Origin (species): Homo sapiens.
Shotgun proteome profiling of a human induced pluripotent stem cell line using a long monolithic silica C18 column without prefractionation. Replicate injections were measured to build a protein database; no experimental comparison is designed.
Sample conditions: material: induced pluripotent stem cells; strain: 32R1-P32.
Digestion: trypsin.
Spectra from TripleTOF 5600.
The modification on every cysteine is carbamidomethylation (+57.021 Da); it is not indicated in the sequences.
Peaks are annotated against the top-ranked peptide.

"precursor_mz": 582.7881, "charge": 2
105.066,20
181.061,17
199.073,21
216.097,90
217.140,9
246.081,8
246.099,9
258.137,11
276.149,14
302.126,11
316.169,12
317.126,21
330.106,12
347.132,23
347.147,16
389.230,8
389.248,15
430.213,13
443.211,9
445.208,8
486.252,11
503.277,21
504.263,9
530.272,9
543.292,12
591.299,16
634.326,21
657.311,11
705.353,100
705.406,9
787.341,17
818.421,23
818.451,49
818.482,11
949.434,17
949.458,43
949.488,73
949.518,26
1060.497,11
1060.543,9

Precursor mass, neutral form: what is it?
1163.562 Da [(m/z − 1.00728) × 2].

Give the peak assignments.
- 199.07: b2-NH3
- 216.10: b2
- 276.15: y2
- 316.17: int. MLA
- 317.13: int. AMN
- 330.11: b3-NH3
- 347.13: b3
- 389.23: y3
- 486.25: y4-NH3
- 503.28: y4
- 530.27: y9-H2O++
- 634.33: y5
- 705.35: y6
- 818.45: y7
- 949.49: y8
- 1060.50: y9-NH3

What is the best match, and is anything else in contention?
SQMLAMNIEK - 0.99

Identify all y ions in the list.
y2, y3, y4, y5, y6, y7 and y8.

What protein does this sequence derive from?
Eukaryotic translation initiation factor 3 subunit E (EIF3E, P60228), residues 415 to 424.

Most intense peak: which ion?
The peak at m/z 705.353 belongs to y6, i.e. the last 6 residues (AMNIEK), charge 1+.

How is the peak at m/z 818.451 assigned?
The signal at m/z 818.451 corresponds to y7, namely the last 7 residues (LAMNIEK), charge 1+.